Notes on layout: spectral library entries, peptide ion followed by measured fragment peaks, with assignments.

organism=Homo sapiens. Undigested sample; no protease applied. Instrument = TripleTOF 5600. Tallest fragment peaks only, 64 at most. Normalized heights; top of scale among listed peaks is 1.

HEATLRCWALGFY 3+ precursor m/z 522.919
(110.07,0.50) imm(H)
(120.08,0.99) imm(F)
(136.07,0.52) imm(Y)
(136.09,0.07)
(159.09,0.12) imm(W)
(165.05,0.40)
(177.10,0.12) int(GF-CO)
(182.08,0.64) y1
(205.10,0.10) int(GF)
(239.12,0.18) a2
(249.10,0.12) b2-H2O
(267.11,0.30) b2
(320.13,0.09) b3-H2O
(329.15,0.15) y2
(485.24,0.13)
(499.24,0.12) y4
(520.76,0.07)
(534.76,0.30) b9²⁺
(591.30,0.18) b10²⁺
(591.31,0.13)
(619.81,1.00) b11²⁺
(619.83,0.32)
(679.34,0.14)
(679.35,0.20)
(679.36,0.12)
(693.33,0.16)
(693.33,0.18)
(693.35,0.43) b12²⁺
(774.42,0.07)
(811.40,0.06) b7
(903.47,0.06)
(972.49,0.12)
(972.50,0.11)
(972.51,0.09)
(972.52,0.11)
(972.54,0.10)
(1040.48,0.11)
(1040.49,0.07)
(1040.51,0.08) a9
(1040.52,0.12)
(1068.50,0.10)
(1068.51,0.14) b9
(1068.52,0.10)
(1068.53,0.13)
(1068.54,0.14)
(1073.55,0.07)
(1091.60,0.10)
(1101.56,0.09)
(1101.57,0.09)
(1101.58,0.10)
(1210.60,0.06) a11
(1210.64,0.06)
(1220.61,0.10) b11-H2O
(1220.63,0.07)
(1238.56,0.07)
(1238.57,0.13)
(1238.59,0.16)
(1238.61,0.28) b11
(1238.62,0.16)
(1238.64,0.27)
(1238.65,0.18)
(1290.52,0.07)
(1357.74,0.09)
(1385.74,0.12)
Posterior probability: 0.99

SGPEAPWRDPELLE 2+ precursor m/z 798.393
(136.07,0.18)
(199.10,0.08)
(227.10,0.23)
(261.14,0.08)
(261.14,0.14) y2
(284.14,0.08)
(298.13,0.25)
(298.14,0.14) int(PEA)
(325.15,0.12)
(342.13,0.11) int(DPE)
(353.14,0.07) b4-H2O
(353.15,0.12)
(371.15,0.07) b4
(397.17,0.07)
(424.18,0.08) b5-H2O
(442.19,0.17) b5
(453.33,0.08)
(538.24,0.17) b10-H2O²⁺
(555.27,0.10) int(PWRD)
(555.28,0.12)
(668.31,0.12) b12²⁺
(724.87,0.08) b13²⁺
(764.35,0.07)
(780.39,0.07)
(781.35,0.18) int(PWRDPE)
(781.37,0.32)
(781.39,0.10)
(852.41,0.09)
(852.42,0.09)
(881.42,0.11) b8
(894.43,0.08)
(894.44,0.08)
(894.46,0.15)
(894.47,0.08)
(965.48,0.09)
(996.42,0.09)
(996.44,0.19) b9
(996.47,0.26)
(1007.52,0.14)
(1007.53,0.08)
(1154.54,0.15)
(1154.55,0.30)
(1154.57,0.54)
(1154.59,1.00) y9
(1154.63,0.62)
(1194.57,0.12)
(1194.59,0.07)
(1199.67,0.08)
(1222.54,0.49) b11
(1222.59,0.31)
(1222.62,0.12)
(1225.59,0.08)
(1225.65,0.26) y10
(1225.67,0.16)
(1307.61,0.11)
(1307.63,0.08) a12
(1307.65,0.18)
(1307.67,0.08)
(1307.69,0.08)
(1335.61,0.08)
(1335.63,0.26) b12
(1335.66,0.35)
(1335.71,0.12)
(1429.68,0.08)
Posterior probability: 0.99

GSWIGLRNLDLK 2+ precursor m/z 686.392
(120.08,0.28)
(129.10,0.38) y1-H2O
(147.11,0.27) y1
(159.09,0.27)
(159.10,0.38)
(209.10,0.09)
(260.19,0.43)
(260.20,0.46) y2
(271.13,0.10)
(271.14,0.12)
(313.12,0.22)
(313.13,0.22) b3-H2O
(317.20,0.09)
(319.10,0.08)
(331.14,0.14) b3
(331.14,0.11)
(375.23,0.13) y3
(413.14,0.09)
(614.37,0.10) y10²⁺
(669.35,0.11)
(669.36,0.09)
(669.37,0.12)
(669.39,0.17)
(758.45,0.10) y6
(782.43,0.10)
(782.45,0.21)
(782.45,0.11)
(782.47,0.15)
(782.48,0.10)
(800.46,0.13)
(910.53,0.14) y8-H2O
(928.55,0.34) y8
(928.57,0.32)
(928.58,0.12)
(928.59,0.08)
(969.57,0.10)
(996.58,0.09)
(1040.60,0.16)
(1040.61,0.29)
(1041.65,0.09) y9
(1041.67,0.12)
(1105.45,0.08)
(1112.54,0.25)
(1112.55,0.51)
(1112.56,0.20)
(1112.57,0.85)
(1112.58,1.00) b10
(1112.59,0.33)
(1112.60,0.63)
(1112.61,0.76)
(1112.63,0.36)
(1112.64,0.27)
(1112.68,0.09)
(1225.64,0.13)
(1225.66,0.09) b11
(1225.68,0.13)
(1225.69,0.11)
(1242.69,0.11)
(1353.74,0.14)
(1371.65,0.10)
(1539.86,0.10)
(1959.08,0.09)
(2223.02,0.11)
(2223.30,0.14)
Posterior probability: 0.99